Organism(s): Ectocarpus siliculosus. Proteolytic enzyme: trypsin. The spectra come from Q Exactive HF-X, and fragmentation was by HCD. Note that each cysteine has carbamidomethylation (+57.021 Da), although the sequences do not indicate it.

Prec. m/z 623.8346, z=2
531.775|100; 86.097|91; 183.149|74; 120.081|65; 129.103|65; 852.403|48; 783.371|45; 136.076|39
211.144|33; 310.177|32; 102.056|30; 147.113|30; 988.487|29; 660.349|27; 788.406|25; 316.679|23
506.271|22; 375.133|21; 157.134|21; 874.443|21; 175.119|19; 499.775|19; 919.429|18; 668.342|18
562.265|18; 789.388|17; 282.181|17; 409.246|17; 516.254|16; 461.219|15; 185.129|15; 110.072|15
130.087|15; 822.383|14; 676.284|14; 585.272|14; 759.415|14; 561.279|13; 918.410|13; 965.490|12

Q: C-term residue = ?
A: R (arginine).

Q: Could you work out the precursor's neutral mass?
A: The m/z less the proton mass (1.00728), all multiplied by 2, is 1245.655 Da.

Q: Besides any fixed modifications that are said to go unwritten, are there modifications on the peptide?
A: The answer is yes: oxidation on M6.

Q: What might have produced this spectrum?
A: LAPIAM[+15.9949]QPFSR [near certain]

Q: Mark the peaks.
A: 175.119: y1, 506.271: y4, 852.403: y7, 965.490: y8, 531.775: y9++, 185.129: b2, 282.181: b3, 788.406: y7-CH4SO, 499.775: y9-CH4SO++, 157.134: a2, 86.097: immonium L/I, 120.081: immonium F